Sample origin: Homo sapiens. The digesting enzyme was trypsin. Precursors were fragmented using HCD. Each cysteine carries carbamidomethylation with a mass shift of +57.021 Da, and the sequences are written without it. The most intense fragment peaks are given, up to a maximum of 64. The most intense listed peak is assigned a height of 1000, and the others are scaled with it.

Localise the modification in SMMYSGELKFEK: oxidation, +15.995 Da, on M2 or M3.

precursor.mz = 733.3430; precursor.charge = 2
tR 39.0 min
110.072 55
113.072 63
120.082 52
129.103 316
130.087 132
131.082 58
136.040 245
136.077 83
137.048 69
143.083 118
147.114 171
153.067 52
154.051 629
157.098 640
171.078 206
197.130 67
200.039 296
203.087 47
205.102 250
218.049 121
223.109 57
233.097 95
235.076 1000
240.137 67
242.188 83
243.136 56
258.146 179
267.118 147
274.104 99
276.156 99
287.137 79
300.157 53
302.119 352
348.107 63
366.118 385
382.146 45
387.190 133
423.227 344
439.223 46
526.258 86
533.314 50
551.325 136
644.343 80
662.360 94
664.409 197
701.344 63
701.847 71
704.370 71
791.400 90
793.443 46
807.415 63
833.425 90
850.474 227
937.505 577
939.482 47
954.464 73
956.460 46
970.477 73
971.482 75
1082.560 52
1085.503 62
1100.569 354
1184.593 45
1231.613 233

The peptide is SM(+15.99)MYSGELKFEK; the site is M2. The observation of b(2) at 235.076 and y(10) at 1231.613 is consistent with M2 and inconsistent with M3.

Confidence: 99%
Identified fragments: b(2) (235.076), y(8) (937.505), b(3) (366.118), y(9) (1100.569), b(3)-CH4SO (302.119), y(3) (423.227), y(1)-H2O (129.103), y(10) (1231.613), y(7) (850.474), b(2)-CH4SO (171.078), y(5) (664.409), y(2)-H2O (258.146), y(1) (147.114), y(4) (551.325), int SGEL (387.190), y(1)-NH3 (130.087), y(2) (276.156), int SGE (274.104), int LK (242.188), immonium Y (136.077), parent-CH4SO^2 M+1 (701.847), b(3)-H2O (348.107), parent-CH4SO^2 (701.344), int EL (243.136), int GEL (300.157), y(9)-H2O (1082.560), immonium F (120.082), y(4)-H2O (533.314), int MYS (382.146)